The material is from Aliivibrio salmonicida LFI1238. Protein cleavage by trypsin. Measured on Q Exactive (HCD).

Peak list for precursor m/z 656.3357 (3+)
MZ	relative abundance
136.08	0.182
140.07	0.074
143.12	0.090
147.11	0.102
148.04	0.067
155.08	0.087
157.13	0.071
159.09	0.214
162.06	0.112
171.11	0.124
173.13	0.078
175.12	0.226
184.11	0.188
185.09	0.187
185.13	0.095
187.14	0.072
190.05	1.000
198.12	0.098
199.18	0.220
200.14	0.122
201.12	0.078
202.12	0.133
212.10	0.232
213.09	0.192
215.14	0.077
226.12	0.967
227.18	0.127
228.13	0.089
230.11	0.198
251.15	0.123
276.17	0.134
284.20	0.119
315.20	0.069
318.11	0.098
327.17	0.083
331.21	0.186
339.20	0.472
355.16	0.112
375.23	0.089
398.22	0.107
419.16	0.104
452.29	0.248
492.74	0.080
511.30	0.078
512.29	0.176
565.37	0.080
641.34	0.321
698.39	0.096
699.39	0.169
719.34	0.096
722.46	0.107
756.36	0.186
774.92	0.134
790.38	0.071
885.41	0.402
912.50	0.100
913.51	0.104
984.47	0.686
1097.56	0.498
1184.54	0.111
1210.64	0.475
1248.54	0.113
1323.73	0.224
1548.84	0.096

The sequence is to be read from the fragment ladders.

At charge 3+, a precursor m/z of 656.3357 gives a neutral mass of 1965.985 Da.

y ions read from the C-terminal end; the starting point is water plus a proton (19.018):
y1 175.12: +156.10 = R
y2 276.17: +101.05 = T
y3 375.23: +99.06 = V
y4 512.29: +137.06 = H
y5 641.34: +129.05 = E
y6 756.36: +115.02 = D
y7 885.41: +129.05 = E
y8 984.47: +99.06 = V
y9 1097.56: +113.09 = L/I
y10 1210.64: +113.08 = L/I
y11 1323.73: +113.09 = L/I
y13 1548.84: +225.11 = possibly P + Q (order not shown)
Last y ion to whole peptide (MH+): 418.15 = a gap, left open

Reading the b ions from the N-terminus, with a proton (1.007) as the start:
b1 190.05: +189.04 = M(+15.99) with the terminal +42.01
b2 318.11: +128.06 = Q
b3 419.16: +101.05 = T

Putting the steps together: (ac)-M(ox)QT<gap 225.11>LLLVEDEHVTR. This is not a full sequence. Mass does not tell L from I, so L stands for either.

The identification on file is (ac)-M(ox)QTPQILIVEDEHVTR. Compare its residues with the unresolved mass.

PQ accounts for the 225.11 gap (calc. 225.111).
Peptide mass: 1965.983 Da (calculated).

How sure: firm, 99%
Peak annotations: 190.05 [b1], 226.12 [int PQ], 984.47 [y8], 1097.56 [y9], 1210.64 [y10], 339.20 [int PQI], 885.41 [y7], 641.34 [y5], 452.29 [int PQIL], 212.10 [int QT-H2O], 175.12 [y1], 1323.73 [y11], 199.18 [int IL-CO], 230.11 [int QT], 756.36 [y6], 512.29 [y4], 774.92 [y13^2+], 276.17 [y2], 202.12 [int QT-CO], 227.18 [int IL], 162.06 [a1], 355.16 [b3-CH4SO], 419.16 [b3], 198.12 [int PQ-CO], 318.11 [b2], 1548.84 [y13], 375.23 [y3], 327.17 [int QTP], 492.74 [y8^2+], 565.37 [int PQILI], 201.12 [int VT], 173.13 [int VT-CO]